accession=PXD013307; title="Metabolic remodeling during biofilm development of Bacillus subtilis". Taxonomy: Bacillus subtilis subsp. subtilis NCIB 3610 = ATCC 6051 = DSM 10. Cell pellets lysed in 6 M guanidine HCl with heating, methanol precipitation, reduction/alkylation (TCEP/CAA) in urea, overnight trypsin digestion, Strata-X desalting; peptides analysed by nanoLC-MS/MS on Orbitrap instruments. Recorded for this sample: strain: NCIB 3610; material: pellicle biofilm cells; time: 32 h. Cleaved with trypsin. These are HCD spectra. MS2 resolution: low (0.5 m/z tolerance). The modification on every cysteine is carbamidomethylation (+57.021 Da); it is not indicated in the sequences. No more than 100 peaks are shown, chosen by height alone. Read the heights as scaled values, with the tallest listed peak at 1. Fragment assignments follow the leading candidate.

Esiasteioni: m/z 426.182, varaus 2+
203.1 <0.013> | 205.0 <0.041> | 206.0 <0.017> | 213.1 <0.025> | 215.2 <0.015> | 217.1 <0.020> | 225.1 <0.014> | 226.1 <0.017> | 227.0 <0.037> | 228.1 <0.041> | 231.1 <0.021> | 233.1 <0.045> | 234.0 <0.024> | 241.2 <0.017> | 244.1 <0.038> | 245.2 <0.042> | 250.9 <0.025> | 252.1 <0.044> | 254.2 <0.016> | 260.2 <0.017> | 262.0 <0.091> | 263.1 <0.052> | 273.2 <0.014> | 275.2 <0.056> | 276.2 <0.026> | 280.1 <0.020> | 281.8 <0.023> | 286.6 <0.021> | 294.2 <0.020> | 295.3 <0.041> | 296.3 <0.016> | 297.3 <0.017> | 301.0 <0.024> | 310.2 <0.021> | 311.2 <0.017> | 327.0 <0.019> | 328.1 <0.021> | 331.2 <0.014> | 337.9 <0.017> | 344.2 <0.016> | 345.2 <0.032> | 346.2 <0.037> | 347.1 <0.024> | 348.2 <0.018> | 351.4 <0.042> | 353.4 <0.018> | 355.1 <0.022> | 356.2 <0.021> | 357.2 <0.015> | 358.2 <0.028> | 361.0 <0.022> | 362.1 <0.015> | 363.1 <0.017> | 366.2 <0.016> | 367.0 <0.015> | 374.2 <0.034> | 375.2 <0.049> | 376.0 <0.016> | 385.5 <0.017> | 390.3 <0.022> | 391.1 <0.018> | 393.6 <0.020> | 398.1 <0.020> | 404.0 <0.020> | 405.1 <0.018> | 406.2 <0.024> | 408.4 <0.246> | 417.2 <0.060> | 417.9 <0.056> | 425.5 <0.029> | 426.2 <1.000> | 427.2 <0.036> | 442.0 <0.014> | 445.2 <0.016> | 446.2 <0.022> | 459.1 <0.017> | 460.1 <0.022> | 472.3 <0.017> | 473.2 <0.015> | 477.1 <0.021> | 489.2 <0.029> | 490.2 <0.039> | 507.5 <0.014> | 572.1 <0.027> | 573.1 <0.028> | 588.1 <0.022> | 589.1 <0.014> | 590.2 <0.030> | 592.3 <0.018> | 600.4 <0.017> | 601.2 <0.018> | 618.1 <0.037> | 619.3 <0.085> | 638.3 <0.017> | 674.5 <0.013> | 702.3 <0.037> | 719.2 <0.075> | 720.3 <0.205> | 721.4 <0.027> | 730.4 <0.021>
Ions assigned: 262.0 (y2 +EN) | 363.1 (y3 +T) | 477.1 (y4 +N) | 228.1 (b2 +LN) | 375.2 (b3 +M[+15.9949]) | 489.2 (b4 +N) | 590.2 (b5 +T) | 719.2 (b6 +E) | 459.1 (y4-H2O) | 358.2 (b3-NH3) | 702.3 (b6-NH3) | 417.2 (precursor-H2O^2) | 376.0 (b3 isotope)
Peptide call: LNM[+15.9949]NTEN
P(correct): 98%
Formula: C32H54N10O15S
Monoisotopic mass: 850.3491 Da
Intensity explained: 13%
Backbone bonds with an ion: 5 of 6
Source protein: Bacillopeptidase F (bpr, P16397)
Residues: 1427-1433